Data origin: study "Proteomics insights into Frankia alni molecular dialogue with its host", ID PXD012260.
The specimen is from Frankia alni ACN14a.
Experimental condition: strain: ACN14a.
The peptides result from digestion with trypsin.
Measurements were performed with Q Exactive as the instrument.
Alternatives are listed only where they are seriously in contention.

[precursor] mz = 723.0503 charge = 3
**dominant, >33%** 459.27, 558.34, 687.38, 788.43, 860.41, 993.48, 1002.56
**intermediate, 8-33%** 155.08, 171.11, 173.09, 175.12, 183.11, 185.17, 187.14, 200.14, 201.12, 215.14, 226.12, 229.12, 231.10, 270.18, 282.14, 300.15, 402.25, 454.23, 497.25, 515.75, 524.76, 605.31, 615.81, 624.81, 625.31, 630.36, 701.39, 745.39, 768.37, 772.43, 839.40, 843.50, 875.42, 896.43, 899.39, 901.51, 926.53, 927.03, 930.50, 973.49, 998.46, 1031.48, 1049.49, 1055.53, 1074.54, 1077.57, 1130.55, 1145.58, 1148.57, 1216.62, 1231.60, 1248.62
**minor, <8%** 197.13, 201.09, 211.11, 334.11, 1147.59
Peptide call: QVELVHGESSVTITEVGGGLR
Match probability: 90%
Elemental formula: C92H155N27O33
Calculated monoisotopic mass: 2166.1281 Da
Explained intensity: 36%
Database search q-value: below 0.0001
Protein match: Aldose-1-epimerase (FRAAL2426, Q0RN20)
Location: 10-30
Species: Frankia alni
Order taken from the database: Q1-V11, G18-L20
Ion assignments: 788.43 [y8], 459.27 [y5], 558.34 [y6], 687.38 [y7], 1002.56 [y10], 901.51 [y9], 175.12 [y1], 625.31 [b12-H2O++ 13C], 624.81 [b12-H2O++], 200.14 [a2], 1248.62 [b12-H2O], 402.25 [y4], 1049.49 [b10-NH3], 524.76 [b10-H2O++], 875.42 [b8-NH3], 211.11 [b2-NH3]
Probable co-eluting peptide: EVAATIDGAEEALR/2 at m/z 722.87, with 229.12 [b2], 300.15 [b3], 745.39 [y7], 860.41 [y8], 973.49 [y9], 1074.54 [y10], 1145.58 [y11], 1216.62 [y12]